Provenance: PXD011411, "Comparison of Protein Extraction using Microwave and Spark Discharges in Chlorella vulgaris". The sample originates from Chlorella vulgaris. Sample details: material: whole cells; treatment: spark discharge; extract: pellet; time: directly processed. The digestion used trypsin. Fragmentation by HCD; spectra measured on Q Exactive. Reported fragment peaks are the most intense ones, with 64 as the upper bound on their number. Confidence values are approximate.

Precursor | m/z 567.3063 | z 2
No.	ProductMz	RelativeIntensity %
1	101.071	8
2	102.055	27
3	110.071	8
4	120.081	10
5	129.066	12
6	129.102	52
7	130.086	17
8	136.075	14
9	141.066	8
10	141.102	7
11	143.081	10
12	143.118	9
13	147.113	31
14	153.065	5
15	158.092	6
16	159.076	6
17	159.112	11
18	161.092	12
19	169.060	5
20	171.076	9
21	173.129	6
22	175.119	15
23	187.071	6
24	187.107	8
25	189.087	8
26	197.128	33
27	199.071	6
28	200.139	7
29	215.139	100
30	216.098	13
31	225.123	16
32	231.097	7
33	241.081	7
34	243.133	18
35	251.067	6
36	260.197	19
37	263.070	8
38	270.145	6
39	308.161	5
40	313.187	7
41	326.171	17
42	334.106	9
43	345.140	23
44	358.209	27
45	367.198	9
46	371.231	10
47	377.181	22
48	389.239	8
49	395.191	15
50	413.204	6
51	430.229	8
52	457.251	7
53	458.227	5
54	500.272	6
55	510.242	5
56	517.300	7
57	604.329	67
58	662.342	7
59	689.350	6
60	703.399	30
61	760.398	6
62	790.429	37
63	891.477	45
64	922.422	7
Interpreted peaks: 147.11 (y1), 260.20 (y2), 389.24 (y3), 517.30 (y4), 604.33 (y5), 703.40 (y6), 790.43 (y7), 891.48 (y8), 243.13 (b2), 129.10 (y1-H2O), 130.09 (y1-NH3), 371.23 (y3-H2O), 500.27 (y4-NH3), 225.12 (b2-H2O), 326.17 (b3-H2O), 413.20 (b4-H2O), 102.06 (a1), 215.14 (a2), 159.11 (SV-CO internal), 161.09 (TS-CO internal), 171.08 (TS-H2O internal), 187.11 (SV internal), 189.09 (TS internal), 216.10 (SQ internal), 345.14 (SQE internal), 458.23 (SQEL internal), 101.07 (imm Q)
Suggested sequence: ELTSVSQELK
Assignment confidence: almost certain
Modifications: none
Elemental formula: C48H84N12O19
Calculated mass: 1132.5976 Da
Mass error: +0.4 ppm
Matched intensity: 64%
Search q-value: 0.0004
Taxon: Chlorella vulgaris
Measured neutral mass: 1132.598 Da
Stretches of unproven order: E1-L2